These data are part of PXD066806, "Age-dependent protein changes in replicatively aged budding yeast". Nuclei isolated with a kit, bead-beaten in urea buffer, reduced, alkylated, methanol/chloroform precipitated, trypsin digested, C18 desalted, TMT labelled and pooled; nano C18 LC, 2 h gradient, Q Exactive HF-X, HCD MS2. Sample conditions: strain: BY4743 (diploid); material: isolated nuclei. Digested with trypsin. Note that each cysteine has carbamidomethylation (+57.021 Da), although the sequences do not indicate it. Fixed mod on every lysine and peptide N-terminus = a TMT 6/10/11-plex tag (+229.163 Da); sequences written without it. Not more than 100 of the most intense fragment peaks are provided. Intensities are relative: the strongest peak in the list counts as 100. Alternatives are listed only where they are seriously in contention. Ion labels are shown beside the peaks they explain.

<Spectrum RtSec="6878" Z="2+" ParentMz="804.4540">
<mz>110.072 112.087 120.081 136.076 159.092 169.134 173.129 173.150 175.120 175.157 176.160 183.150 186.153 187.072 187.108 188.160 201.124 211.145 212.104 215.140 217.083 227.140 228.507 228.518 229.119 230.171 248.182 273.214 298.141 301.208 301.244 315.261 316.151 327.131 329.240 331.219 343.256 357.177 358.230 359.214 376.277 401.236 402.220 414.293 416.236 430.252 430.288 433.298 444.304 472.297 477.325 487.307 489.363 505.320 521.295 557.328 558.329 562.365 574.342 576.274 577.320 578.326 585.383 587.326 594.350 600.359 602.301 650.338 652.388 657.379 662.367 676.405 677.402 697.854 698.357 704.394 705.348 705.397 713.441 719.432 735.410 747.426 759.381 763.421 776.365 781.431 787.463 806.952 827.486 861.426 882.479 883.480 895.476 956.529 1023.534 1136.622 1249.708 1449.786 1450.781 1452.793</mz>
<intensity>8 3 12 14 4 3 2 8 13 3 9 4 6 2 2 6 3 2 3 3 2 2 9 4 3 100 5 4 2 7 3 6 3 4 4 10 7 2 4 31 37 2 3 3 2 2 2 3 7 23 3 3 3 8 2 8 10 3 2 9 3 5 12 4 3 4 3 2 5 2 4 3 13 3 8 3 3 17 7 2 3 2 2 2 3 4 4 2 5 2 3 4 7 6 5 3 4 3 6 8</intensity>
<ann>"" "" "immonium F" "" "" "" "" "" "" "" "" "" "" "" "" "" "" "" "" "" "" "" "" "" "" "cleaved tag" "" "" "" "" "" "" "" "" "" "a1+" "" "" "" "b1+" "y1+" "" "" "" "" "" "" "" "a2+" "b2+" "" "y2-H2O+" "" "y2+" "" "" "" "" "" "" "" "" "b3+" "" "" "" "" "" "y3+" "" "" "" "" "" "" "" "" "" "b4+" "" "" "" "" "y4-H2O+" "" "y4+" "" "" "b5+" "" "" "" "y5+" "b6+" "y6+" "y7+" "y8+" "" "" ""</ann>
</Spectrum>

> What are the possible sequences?
ELIQNEFEK, probability 99%

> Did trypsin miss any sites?
None present.